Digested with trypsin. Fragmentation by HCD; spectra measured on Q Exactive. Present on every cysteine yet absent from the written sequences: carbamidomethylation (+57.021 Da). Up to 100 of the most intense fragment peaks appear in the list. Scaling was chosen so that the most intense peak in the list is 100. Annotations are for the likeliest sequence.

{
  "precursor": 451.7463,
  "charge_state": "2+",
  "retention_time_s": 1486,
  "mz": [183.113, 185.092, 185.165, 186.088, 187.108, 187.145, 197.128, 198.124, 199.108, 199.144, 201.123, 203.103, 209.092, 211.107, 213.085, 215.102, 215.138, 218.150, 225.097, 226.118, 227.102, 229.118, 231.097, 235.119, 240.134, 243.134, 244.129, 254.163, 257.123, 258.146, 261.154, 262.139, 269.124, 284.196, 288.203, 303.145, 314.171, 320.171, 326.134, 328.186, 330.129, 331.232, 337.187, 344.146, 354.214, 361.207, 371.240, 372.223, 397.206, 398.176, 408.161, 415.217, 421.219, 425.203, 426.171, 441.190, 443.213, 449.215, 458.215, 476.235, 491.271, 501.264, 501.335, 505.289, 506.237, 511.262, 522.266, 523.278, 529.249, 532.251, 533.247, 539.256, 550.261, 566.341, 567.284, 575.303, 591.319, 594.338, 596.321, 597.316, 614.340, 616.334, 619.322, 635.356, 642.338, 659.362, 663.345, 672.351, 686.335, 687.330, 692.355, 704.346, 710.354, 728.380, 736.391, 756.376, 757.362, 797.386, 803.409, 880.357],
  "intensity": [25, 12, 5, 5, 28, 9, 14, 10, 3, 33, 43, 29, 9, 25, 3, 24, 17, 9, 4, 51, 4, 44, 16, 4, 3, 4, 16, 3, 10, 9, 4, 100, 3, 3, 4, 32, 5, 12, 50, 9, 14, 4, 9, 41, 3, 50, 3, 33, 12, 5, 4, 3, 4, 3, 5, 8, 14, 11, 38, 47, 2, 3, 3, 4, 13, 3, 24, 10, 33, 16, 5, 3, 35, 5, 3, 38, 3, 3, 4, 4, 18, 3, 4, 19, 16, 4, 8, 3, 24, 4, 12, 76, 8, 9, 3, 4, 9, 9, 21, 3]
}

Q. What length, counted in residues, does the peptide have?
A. Number of residues: 8.

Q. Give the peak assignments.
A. [(262.14, "y2 +DK"), (361.21, "y3 +V"), (476.24, "y4 +D"), (575.30, "y5 +V"), (704.35, "y6 +E"), (803.41, "y7 +V"), (199.14, "b2 +VV"), (328.19, "b3 +E"), (756.38, "b7"), (244.13, "y2-18"), (686.34, "y6-18"), (728.38, "a7"), (314.17, "internal VDV"), (326.13, "internal EVD-18"), (330.13, "internal DVD"), (344.15, "internal EVD"), (443.21, "internal VEVD")]

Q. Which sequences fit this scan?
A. VVEVDVDK
Confidence: 0.99